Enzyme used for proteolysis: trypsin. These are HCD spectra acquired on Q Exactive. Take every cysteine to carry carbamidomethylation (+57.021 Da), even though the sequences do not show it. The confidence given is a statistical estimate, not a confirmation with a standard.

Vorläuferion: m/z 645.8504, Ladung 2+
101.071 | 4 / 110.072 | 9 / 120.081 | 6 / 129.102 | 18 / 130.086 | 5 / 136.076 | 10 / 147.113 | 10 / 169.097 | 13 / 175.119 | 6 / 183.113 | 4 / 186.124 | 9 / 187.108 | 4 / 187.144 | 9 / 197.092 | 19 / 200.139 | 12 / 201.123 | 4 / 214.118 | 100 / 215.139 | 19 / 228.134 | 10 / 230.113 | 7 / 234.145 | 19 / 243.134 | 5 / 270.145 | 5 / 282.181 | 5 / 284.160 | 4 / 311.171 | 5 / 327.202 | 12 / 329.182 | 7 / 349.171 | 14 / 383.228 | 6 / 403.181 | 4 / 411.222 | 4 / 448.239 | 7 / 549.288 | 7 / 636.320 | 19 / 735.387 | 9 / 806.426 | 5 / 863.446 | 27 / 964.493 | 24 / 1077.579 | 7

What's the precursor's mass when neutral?
1289.686 Da = 2 × (m/z − 1.00728).

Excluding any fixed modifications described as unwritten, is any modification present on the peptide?
Nope.

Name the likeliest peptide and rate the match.
VNLTGAVSTVDSK, probability 99%

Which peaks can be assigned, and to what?
  147.113 y1 +K
  234.145 y2 +S
  349.171 y3 +D
  448.239 y4 +V
  549.288 y5 +T
  636.320 y6 +S
  735.387 y7 +V
  806.426 y8 +A
  863.446 y9 +G
  964.493 y10 +T
  1077.579 y11 +L
  214.118 b2 +VN
  327.202 b3 +L
  129.102 y1-H2O
  130.086 y1-NH3
  197.092 b2-NH3
  411.222 b4-NH3
  186.124 a2
  169.097 int VS-H2O
  183.113 int TV-H2O
  187.108 int VS
  187.144 int LT-CO
  200.139 int NL-CO
  201.123 int TV
  215.139 int LT
  228.134 int NL
  230.113 int TGA
  311.171 int NLT-H2O
  329.182 int NLT
  403.181 int STVD